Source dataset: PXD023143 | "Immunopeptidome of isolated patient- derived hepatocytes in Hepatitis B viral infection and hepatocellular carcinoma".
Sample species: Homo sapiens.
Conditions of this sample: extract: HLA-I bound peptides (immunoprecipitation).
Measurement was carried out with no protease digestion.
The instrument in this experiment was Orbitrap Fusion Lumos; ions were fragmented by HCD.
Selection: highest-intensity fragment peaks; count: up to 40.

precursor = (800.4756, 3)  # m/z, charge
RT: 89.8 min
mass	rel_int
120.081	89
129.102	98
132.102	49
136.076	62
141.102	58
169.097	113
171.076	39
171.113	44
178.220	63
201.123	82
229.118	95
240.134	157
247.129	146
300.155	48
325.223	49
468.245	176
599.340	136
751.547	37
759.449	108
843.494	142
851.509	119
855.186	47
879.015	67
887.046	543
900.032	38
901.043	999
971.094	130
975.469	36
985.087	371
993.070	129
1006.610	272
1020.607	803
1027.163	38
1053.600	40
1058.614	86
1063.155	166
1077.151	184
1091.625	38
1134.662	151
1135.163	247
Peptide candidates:
  GLLPGARGTQLLPRLTGVPAALDL [high]
Monoisotopic mass: 2398.4060 Da
Precursor mass error: -0.4 ppm
Taxon: Homo sapiens
Observed mass: 2398.405 Da
Order not fixed by the main ion series: G1-L2, P4-G17, P19-A20
Marked peaks: 132.102 y1; 247.129 y2; 599.340 y6; 1058.614 y21^2+; 171.113 b2; 851.509 b17^2+; 901.043 b18^2+; 985.087 b20^2+; 1020.607 b21^2+; 1077.151 b22^2+; 1134.662 b23^2+; 229.118 y2-H2O; 141.102 int PA-CO; 169.097 int PA; 240.134 int PAA; 300.155 int ALD; 468.245 int PAALD; 1135.163 b23^2+ M+1